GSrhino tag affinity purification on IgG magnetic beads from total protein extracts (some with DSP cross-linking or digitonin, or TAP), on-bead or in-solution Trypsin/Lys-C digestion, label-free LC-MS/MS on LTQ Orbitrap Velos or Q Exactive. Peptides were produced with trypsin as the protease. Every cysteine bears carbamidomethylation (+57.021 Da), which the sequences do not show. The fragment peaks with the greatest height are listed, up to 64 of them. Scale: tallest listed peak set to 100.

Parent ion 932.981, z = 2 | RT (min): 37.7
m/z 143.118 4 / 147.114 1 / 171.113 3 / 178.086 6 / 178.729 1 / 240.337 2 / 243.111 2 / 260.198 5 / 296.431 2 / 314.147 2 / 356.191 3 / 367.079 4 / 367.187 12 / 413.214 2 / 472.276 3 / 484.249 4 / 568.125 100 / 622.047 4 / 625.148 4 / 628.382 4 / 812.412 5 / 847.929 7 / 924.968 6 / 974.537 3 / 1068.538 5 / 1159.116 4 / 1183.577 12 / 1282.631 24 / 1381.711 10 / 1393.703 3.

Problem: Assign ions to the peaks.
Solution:
- y1 +K, 147.11
- y2 +L, 260.20
- y4 +PD, 472.28
- y5 +R, 628.38
- y8 +NYY, 1068.54
- y9 +D, 1183.58
- y10 +V, 1282.63
- y11 +V, 1381.71
- y13^2+ +NQ, 812.41
- y14^2+ +A, 847.93
- b2 +AV, 171.11
- b4 +AN, 356.19
- b5 +Q, 484.25
- b12, 1393.70
- a2, 143.12
- int. ANQ, 314.15
- int. VANQ, 413.21

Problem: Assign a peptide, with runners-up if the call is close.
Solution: AVANQVVDNYYRPDLK - firm

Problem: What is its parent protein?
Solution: Large ribosomal subunit protein eL28z (RPL28A, O82204), residues 100 to 115.

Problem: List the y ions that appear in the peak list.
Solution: y1, y2, y4, y5, y8, y9, y10, y11, y13 and y14.

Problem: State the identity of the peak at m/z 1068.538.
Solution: m/z 1068.538 = y8; the last 8 residues (NYYRPDLK), charge 1+.